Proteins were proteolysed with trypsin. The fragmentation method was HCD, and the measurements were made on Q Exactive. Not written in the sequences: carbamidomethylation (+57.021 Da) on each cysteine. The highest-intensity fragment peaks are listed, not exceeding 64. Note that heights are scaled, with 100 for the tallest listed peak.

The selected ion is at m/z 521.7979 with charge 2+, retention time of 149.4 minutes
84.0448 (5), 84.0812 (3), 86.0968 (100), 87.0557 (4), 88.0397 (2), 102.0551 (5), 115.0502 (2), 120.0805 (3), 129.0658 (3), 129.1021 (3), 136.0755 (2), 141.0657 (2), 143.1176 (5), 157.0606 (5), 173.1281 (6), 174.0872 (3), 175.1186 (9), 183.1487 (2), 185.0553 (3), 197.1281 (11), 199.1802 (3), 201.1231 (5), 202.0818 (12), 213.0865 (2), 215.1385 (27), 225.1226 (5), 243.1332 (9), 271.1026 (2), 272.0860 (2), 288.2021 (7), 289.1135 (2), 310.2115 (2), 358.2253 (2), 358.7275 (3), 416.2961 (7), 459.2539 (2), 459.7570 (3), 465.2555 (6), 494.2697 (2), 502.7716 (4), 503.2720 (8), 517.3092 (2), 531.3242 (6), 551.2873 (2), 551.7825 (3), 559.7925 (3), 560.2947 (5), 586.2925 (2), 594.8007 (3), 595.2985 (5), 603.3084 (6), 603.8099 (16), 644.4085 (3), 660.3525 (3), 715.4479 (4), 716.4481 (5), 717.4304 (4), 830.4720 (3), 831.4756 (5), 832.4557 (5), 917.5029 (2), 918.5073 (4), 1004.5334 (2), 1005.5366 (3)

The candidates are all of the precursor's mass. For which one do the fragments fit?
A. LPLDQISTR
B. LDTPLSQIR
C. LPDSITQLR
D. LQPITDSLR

It's C: LPDSITQLR. Matches among the b and y ions: 3 for A, 3 for B, 6 for C and 3 for D.

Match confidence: secure, 99%
Fragment annotation: Q-17 immonium (84.0448) | L/I immonium (86.0968) | D immonium (88.0397) | y1 (175.1186) | a2 (183.1487) | y2 (288.2021) | y8^2 (465.2555) | y4 (517.3092) | y6 (717.4304) | y7 (832.4557)